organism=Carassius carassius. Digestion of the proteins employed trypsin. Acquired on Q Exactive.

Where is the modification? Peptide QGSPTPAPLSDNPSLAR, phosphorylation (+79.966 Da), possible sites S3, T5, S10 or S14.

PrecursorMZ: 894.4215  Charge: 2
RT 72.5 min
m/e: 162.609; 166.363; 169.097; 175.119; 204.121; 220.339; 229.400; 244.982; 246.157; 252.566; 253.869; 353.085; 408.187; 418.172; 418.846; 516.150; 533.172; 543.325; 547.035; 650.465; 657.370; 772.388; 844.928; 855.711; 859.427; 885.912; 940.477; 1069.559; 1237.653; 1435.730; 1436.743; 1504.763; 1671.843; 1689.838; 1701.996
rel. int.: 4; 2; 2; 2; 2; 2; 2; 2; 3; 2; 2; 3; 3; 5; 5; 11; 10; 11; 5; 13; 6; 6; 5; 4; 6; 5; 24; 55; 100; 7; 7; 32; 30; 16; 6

The site is S3, and the peptide is written QGS[+79.9663]PTPAPLSDNPSLAR. The modification must be on S3, not on T5, to fit b3 at 353.085 and y14 at 1435.730. S3 accounts for y10 at 1069.559, y12 at 1237.653 and y14 at 1435.730, which S10 cannot do. It is S3, and not S14, that fits y5 at 543.325, y10 at 1069.559 and y12 at 1237.653.

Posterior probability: 98%
Labelled peaks:
1237.653: y12
1069.559: y10
1504.763: y15-H3PO4
543.325: y5
533.172: b5-H2O
1436.743: y14+i
1435.730: y14
859.427: y8
657.370: y6
772.388: y7
885.912: parent-NH3^2
353.085: b3
246.157: y2
175.119: y1
169.097: int PA